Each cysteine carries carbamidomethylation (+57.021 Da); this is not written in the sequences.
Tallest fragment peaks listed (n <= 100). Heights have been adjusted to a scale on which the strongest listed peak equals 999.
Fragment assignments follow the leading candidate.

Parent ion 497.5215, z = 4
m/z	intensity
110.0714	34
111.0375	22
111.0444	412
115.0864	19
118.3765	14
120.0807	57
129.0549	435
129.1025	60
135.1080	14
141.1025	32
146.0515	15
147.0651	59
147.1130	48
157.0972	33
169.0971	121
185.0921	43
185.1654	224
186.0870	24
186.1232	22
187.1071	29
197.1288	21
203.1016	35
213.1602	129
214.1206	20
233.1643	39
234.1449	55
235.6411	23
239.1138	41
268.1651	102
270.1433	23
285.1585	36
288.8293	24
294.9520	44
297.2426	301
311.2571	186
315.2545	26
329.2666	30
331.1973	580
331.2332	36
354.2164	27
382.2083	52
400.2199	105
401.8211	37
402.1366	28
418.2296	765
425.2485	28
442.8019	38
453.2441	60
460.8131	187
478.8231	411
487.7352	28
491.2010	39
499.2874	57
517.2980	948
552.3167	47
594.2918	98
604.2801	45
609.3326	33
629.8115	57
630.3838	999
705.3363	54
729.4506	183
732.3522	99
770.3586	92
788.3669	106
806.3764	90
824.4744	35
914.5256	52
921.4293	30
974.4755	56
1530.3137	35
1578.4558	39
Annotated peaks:
147.1130	y1
234.1449	y2
331.1973	y3
418.2296	y4
517.2980	y5
630.3838	y6
729.4506	y7
914.5256	y10
239.1138	b2
491.2010	b4
604.2801	b5
705.3363	b6
806.3764	b7
974.4755	b9
487.7352	b9++
594.2918	b12++
629.8115	b13++
129.1025	y1-H2O
157.0972	y3-H2O++
400.2199	y4-H2O
499.2874	y5-H2O
788.3669	b7-H2O
141.1025	internal PA-CO
169.0971	internal PA
185.0921	internal SP
185.1654	internal VL-CO
186.0870	internal GGA
187.1071	internal VS
203.1016	internal TT
213.1602	internal VL
214.1206	internal VGG
268.1651	internal PAV
270.1433	internal TPA
382.2083	internal PAVGG
453.2441	internal PAVGGA
110.0714	H immonium
Best match: THHDLTTPAVGGAVLVSPSK, 99%
Mods: none; Calculated monoisotopic mass: 1986.0534 Da; Mass error: +1.7 ppm; Share of listed intensity explained: 64%; Cleavages seen: 15 of 19; From protein: Nuclear protein MDM1 (MDM1, Q8TC05); Position in protein: 527-546

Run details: Organism of origin: Homo sapiens. Enzyme used for proteolysis: trypsin. Fragmentation: HCD.